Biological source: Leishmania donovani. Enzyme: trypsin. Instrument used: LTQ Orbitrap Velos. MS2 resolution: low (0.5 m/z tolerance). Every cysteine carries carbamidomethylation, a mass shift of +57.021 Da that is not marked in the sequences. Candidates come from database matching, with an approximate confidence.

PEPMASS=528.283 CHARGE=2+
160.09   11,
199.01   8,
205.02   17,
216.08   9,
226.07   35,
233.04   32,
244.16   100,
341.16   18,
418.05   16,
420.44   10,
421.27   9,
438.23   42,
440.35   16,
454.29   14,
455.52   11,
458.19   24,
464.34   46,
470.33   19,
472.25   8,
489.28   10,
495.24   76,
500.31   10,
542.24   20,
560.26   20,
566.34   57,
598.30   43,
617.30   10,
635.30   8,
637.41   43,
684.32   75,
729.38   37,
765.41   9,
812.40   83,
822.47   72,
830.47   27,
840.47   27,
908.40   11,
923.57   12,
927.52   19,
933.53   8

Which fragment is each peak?
244.16 [y2], 470.33 [y4], 598.30 [y5], 729.38 [y6], 830.47 [y7], 927.52 [y8], 464.34 [y8++], 226.07 [b3], 458.19 [b5], 812.40 [b8]

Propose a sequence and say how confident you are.
GAPTMKPEPK, probability 99%